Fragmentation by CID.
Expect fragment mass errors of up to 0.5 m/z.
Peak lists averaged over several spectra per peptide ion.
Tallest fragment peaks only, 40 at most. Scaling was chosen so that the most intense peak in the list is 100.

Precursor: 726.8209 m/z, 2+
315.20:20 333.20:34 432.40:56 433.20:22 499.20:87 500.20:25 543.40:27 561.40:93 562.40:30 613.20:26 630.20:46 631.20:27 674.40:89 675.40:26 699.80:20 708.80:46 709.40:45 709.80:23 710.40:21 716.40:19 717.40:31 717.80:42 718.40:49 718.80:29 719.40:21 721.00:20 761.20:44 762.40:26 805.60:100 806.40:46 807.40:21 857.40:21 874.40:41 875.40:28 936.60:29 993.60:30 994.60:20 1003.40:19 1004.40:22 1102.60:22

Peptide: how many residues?
Peptide length = 13 residues.

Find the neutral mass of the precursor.
1451.627 Da, where the mass equals 2 times (m/z − 1.00728).

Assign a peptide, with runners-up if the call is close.
ESENGMMLEVEGK [near certain]

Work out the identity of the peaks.
y3-H2O at 315.20, y3 at 333.20, y4 at 432.40, y4 M+1 at 433.20, b5-H2O at 499.20, y5-H2O at 543.40, y5 at 561.40, y5 M+1 at 562.40, y6 at 674.40, y6 M+1 at 675.40, prec-H2O++ at 717.80, y7 at 805.60, y7 M+1 at 806.40, y8 at 936.60, y9 at 993.60, y9 M+1 at 994.60, b9-H2O at 1003.40, b9-NH3 at 1004.40, b10-H2O at 1102.60

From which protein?
Translationally-controlled tumor protein homolog (tpt1, Q9DGK4), residues 22 to 34.

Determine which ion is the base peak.
m/z 805.60: y7, the last 7 residues (MLEVEGK), charge 1+.